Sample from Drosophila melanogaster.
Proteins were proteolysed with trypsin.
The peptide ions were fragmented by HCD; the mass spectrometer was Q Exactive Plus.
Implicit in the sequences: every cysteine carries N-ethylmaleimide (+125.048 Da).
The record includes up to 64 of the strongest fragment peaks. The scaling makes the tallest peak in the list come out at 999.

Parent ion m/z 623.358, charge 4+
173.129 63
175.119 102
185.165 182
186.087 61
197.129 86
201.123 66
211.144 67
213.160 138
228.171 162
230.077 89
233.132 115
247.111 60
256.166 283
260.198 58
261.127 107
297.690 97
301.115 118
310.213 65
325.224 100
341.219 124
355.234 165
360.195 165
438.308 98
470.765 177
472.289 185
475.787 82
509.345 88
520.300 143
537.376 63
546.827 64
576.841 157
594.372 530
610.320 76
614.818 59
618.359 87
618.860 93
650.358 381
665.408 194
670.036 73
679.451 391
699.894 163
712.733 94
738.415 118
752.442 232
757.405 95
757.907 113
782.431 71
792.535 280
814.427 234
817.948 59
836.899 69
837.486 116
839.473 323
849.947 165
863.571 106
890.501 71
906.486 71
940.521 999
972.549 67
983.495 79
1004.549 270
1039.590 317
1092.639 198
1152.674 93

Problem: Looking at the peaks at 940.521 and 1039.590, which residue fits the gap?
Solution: The residue mass of valine (V) is 99.068, which matches the gap of 99.069.

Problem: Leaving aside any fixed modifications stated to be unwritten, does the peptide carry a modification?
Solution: Yes. On the peptide: oxidation on M13.

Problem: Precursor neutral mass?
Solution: 2489.403 Da = 4 × (m/z − 1.00728).

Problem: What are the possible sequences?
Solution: AAIVKPVIANDVM(+15.99)LVTSSAPRPPK
Est. probability: 99%
Competing matches: none close

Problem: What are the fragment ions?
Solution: 341.22 y(3), 594.37 y(5), 297.69 y(5)²⁺, 665.41 y(6), 752.44 y(7), 839.47 y(8), 940.52 y(9), 470.77 y(9)²⁺, 1039.59 y(10), 520.30 y(10)²⁺, 1152.67 y(11), 576.84 y(11)²⁺, 650.36 y(12)²⁺, 699.89 y(13)²⁺, 757.41 y(14)²⁺, 814.43 y(15)²⁺, 849.95 y(16)²⁺, 906.49 y(17)²⁺, 1004.55 y(19)²⁺, 670.04 y(19)³⁺, 712.73 y(20)³⁺, 256.17 b(3), 355.23 b(4), 679.45 b(7), 792.54 b(8), 863.57 b(9), 1092.64 b(11), 546.83 b(11)²⁺, 618.36 y(12)-CH4SO²⁺, 782.43 y(15)-CH4SO²⁺, 817.95 y(16)-CH4SO²⁺, 972.55 y(19)-CH4SO²⁺, 228.17 a(3), 618.86 precursor-H2O⁴⁺, 173.13 internal-VT-CO, 185.17 internal-IV-CO, 186.09 internal-AN, 197.13 internal-PV, 201.12 internal-VT, 213.16 internal-IV, 230.08 internal-ND, 233.13 internal-M(+15.99)L-CO, 247.11 internal-VM(+15.99), 261.13 internal-M(+15.99)L, 301.12 internal-AND, 310.21 internal-PVI, 325.22 internal-VKP, 360.20 internal-VM(+15.99)L, 438.31 internal-IVKP, 610.32 internal-PVIAND, 757.91 y(14)²⁺ 13C

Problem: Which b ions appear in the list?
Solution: b3, b4, b7, b8, b9 and b11.

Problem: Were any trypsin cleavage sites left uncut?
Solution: It has none.

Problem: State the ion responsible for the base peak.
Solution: The ion observed at m/z 940.521 is y(9). It represents the last 9 residues (TSSAPRPPK), charge 1+.